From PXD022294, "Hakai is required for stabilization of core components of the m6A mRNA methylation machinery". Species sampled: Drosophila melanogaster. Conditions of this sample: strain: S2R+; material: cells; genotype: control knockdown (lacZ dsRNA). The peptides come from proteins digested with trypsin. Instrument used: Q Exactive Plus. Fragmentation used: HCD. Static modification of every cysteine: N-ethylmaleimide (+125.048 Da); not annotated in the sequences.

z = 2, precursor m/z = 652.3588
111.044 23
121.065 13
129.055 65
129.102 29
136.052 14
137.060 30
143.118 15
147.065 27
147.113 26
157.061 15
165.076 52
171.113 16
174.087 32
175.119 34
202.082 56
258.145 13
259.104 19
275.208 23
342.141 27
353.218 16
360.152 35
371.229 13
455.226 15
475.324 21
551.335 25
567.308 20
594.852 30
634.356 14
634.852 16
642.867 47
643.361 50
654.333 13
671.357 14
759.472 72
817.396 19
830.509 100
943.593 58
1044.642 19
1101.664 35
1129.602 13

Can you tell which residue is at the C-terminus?
Arginine, R.

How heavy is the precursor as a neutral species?
By the relation M = (m/z − 1.00728) × 2, M is 1302.703 Da.

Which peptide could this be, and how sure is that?
AVSIVYPNRER [very strong]

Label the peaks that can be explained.
175.119 → y(1)+
671.357 → y(5)+
567.308 → y(9)++
171.113 → b(2)+
258.145 → b(3)+
371.229 → b(4)+
1129.602 → b(10)+
654.333 → y(5)-NH3+
817.396 → y(6)-NH3+
353.218 → b(4)-H2O+
143.118 → a(2)+
643.361 → parent-H2O++
Likely interfering peptide: NSGTLAGNISIKK/2 at m/z 651.87, with y(1)+ 147.113, b(2)+ 202.082, b(3)+ 259.104, y(2)+ 275.208, b(4)+ 360.152, y(4)+ 475.324, y(7)+ 759.472, y(8)+ 830.509, y(9)+ 943.593, y(10)+ 1044.642, y(11)+ 1101.664